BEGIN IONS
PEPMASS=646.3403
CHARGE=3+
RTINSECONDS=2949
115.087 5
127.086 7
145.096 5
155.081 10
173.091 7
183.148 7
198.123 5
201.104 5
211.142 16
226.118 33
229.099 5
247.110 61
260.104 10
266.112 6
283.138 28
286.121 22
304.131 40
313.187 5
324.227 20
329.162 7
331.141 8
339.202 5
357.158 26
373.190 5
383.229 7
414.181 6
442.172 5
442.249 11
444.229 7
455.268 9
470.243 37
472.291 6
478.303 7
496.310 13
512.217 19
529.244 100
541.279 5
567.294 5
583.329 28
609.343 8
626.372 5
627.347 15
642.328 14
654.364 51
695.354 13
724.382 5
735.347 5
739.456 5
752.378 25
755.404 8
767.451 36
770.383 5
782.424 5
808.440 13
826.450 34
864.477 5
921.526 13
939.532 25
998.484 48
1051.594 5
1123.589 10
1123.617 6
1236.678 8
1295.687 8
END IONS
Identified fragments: {"247.110": "y2", "304.131": "y3", "529.244": "y5", "642.328": "y6", "770.383": "y8", "998.484": "y10", "173.091": "b2", "383.229": "b4", "496.310": "b5", "627.347": "b6", "755.404": "b7", "826.450": "b8", "939.532": "b9", "1295.687": "b13", "229.099": "y2-H2O", "286.121": "y3-H2O", "414.181": "y4-H2O", "512.217": "y5-NH3", "155.081": "b2-H2O", "478.303": "b5-H2O", "609.343": "b6-H2O", "808.440": "b8-H2O", "921.526": "b9-H2O", "145.096": "a2", "183.148": "int. PL-CO", "198.123": "int. PQ-CO", "211.142": "int. PL", "226.118": "int. PQ", "260.104": "int. MQ", "283.138": "int. PQG", "313.187": "int. QAL", "324.227": "int. PLL", "331.141": "int. MQA", "339.202": "int. LPQ", "357.158": "int. PMGA", "373.190": "int. LMQ", "444.229": "int. LMQA", "455.268": "int. PLLM", "470.243": "int. PMGAL", "567.294": "int. PMGALP", "583.329": "int. PLLMQ", "654.364": "int. PLLMQA"}
Likeliest peptide: ATPLLMQALPMGALPQGPM, probability 0.99
Mods: none; Molecular formula: C86H145N21O23S3; Monoisotopic mass: 1935.9984 Da; Intensity explained: 81%; Bond coverage: 12 of 18; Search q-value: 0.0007; Protein: HLA class II histocompatibility antigen gamma chain (CD74, P04233); Species: Homo sapiens; Precursor neutral mass: 1935.999 Da; Order not fixed by the main ion series: A1-T2, P3-L4, P10-M11, G12-A13, P15-Q16, P18-M19

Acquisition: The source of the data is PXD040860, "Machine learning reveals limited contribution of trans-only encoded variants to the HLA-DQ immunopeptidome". Material from Homo sapiens was analysed. Sample details: run type: fraction series; strain: IHW09013; material: HLA-homozygous B lymphoblastoid cells; medium: RPMI with 15% fetal bovine serum and sodium pyruvate; extract: HLA-DQ-bound peptides (SPVL3 antibody affinity eluate); fraction: RP-HPLC fraction 27. Sample preparation did not include digestion with a protease. Mass spectrometer used: TripleTOF 5600.